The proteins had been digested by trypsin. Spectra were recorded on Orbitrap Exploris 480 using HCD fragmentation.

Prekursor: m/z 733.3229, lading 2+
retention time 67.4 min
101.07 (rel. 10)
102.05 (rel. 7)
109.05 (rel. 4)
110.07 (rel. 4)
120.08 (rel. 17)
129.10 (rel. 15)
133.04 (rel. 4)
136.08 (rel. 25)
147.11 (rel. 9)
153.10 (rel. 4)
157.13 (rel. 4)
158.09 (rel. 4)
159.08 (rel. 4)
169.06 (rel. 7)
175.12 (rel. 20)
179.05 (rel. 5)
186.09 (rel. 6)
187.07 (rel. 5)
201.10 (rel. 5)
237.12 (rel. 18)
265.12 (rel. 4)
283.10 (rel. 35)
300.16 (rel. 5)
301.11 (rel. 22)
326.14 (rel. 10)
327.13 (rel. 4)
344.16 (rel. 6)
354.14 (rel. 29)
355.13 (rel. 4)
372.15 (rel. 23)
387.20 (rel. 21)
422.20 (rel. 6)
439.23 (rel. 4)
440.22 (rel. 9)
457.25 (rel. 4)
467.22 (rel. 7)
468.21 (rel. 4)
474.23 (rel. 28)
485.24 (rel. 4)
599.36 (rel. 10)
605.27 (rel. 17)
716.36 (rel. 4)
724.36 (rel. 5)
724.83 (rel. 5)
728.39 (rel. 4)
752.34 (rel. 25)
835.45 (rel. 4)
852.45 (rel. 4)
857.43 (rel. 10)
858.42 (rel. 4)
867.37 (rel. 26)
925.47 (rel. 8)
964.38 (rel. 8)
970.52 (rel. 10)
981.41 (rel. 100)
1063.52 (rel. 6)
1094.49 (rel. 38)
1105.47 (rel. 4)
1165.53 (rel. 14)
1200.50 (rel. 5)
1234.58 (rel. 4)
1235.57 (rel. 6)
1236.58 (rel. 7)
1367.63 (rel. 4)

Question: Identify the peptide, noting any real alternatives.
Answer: EGNAINDFMSPDR
Conf.: 0.99

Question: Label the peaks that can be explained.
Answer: 175.12 y1 +R, 387.20 y3 +PD, 474.23 y4 +S, 605.27 y5 +M, 752.34 y6 +F, 867.37 y7 +D, 981.41 y8 +N, 1094.49 y9 +I, 1165.53 y10 +A, 187.07 b2 +EG, 301.11 b3 +N, 372.15 b4 +A, 485.24 b5 +I, 158.09 y1-NH3, 964.38 y8-NH3, 169.06 b2-H2O, 283.10 b3-H2O, 354.14 b4-H2O, 355.13 b4-NH3, 467.22 b5-H2O, 468.21 b5-NH3, 102.05 a1, 159.08 a2, 344.16 a4, 186.09 int. NA, 120.08 imm F

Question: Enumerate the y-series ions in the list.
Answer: y1, y3, y4, y5, y6, y7, y8, y9 and y10.

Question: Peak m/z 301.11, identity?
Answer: Peak at m/z 301.11, assigned b3: the first 3 residues (EGN), charge 1+.